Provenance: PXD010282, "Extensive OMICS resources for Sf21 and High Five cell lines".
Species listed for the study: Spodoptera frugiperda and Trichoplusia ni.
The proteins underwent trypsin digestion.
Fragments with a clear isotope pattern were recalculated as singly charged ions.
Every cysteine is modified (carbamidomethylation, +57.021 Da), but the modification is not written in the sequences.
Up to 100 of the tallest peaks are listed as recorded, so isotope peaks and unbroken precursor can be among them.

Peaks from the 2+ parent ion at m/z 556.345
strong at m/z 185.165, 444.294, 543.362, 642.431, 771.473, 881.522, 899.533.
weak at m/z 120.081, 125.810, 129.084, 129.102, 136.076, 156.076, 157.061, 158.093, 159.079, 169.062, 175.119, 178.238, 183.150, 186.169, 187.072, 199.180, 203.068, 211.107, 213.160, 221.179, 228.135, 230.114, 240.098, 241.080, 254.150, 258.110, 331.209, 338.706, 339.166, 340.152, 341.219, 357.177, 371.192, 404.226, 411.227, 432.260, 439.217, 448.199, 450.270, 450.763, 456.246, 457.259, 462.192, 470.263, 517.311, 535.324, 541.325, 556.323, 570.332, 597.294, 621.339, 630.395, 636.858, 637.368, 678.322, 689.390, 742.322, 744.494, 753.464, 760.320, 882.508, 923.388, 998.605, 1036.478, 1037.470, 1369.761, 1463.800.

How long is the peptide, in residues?
10 residues.

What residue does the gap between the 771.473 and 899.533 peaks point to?
The peaks are 128.060 apart, matching glutamine (Q) with residue mass 128.059.

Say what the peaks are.
- y1, 175.119
- y3, 331.209
- y4, 444.294
- y5, 543.362
- y6, 642.431
- y7, 771.473
- y8, 899.533
- y8 2+, 450.270
- y9, 998.605
- b2, 213.160
- b3, 341.219
- b4, 470.263
- y1-NH3, 158.093
- y7-H2O, 753.464
- y8-H2O, 881.522
- y8-NH3, 882.508
- a2, 185.165
- int(VQ), 228.135
- int(QE-CO), 230.114
- int(QE-H2O), 240.098
- int(QE), 258.110
- int(VQE-H2O), 339.166
- int(VQE), 357.177
- int(VQEV), 456.246
- a2 isotope, 186.169

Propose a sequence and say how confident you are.
- IVQEVVLGVR	99%

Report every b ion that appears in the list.
b2, b3 and b4.